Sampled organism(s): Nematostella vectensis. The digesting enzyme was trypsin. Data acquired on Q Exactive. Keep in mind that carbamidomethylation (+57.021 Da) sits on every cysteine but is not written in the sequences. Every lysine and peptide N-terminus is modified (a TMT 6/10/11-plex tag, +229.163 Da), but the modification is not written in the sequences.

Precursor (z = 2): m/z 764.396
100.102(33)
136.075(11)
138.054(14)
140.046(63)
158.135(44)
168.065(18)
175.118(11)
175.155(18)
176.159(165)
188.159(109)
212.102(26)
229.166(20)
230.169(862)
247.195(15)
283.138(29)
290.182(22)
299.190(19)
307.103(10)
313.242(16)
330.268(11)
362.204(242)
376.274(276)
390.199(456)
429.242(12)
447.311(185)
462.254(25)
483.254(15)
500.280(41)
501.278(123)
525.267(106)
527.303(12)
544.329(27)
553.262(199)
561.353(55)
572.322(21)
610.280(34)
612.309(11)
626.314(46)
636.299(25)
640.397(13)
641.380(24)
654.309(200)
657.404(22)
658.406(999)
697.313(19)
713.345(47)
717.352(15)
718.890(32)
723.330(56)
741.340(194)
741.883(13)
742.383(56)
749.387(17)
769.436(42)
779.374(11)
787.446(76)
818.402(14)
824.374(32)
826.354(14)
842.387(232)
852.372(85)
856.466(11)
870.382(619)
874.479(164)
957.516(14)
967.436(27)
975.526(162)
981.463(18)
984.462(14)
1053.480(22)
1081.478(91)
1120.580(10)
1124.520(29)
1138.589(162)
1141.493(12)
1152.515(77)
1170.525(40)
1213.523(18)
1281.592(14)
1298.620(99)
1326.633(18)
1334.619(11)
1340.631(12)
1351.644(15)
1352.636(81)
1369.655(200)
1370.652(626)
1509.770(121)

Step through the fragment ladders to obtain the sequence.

The precursor appears at m/z 764.396 with charge 2+; its neutral mass is 1526.777 Da.

In the y series, reading runs from the C-terminus and begins at water plus a proton (19.018):
y1 376.274: +357.256 = K(+229.16)
y2 447.311: +71.037 = A
y3 561.353: +114.042 = N
y4 658.406: +97.053 = P
y5 787.446: +129.040 = E
y6 874.479: +87.033 = S
y7 975.526: +101.047 = T
y8 1138.589: +163.063 = Y
What is left from the last y ion to MH+: 389.20 = C(+57.02) with the terminal +229.16

b series from the N-terminal end, starting value H+ (1.007):
b1 390.199: +389.192 = C(+57.02) with the terminal +229.16
b2 553.262: +163.063 = Y
b3 654.309: +101.047 = T
b4 741.340: +87.031 = S
b5 870.382: +129.042 = E
b6 967.436: +97.054 = P
b7 1081.478: +114.042 = N
b8 1152.515: +71.037 = A
How far from the last b ion to MH+ minus water? 357.26 = K(+229.16)

The spectrum is assigned to CYTSEPNAK, calculated mass 1526.780 Da.

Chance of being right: 99%
Ion assignments: 136.075 -> immonium Y, 212.102 -> internal PN, 230.169 -> cleaved tag, 283.138 -> internal PNA, 362.204 -> a1, 376.274 -> y1, 390.199 -> b1, 447.311 -> y2, 525.267 -> a2, 544.329 -> y3-NH3, 553.262 -> b2, 561.353 -> y3, 626.314 -> a3, 636.299 -> b3-H2O, 640.397 -> y4-H2O, 641.380 -> y4-NH3, 654.309 -> b3, 658.406 -> y4, 713.345 -> a4, 723.330 -> b4-H2O, 741.340 -> b4, 769.436 -> y5-H2O, 787.446 -> y5, 842.387 -> a5, 852.372 -> b5-H2O, 856.466 -> y6-H2O, 870.382 -> b5, 874.479 -> y6, 957.516 -> y7-H2O, 967.436 -> b6, 975.526 -> y7, 1053.480 -> a7, 1081.478 -> b7, 1120.580 -> y8-H2O, 1124.520 -> a8, 1138.589 -> y8, 1152.515 -> b8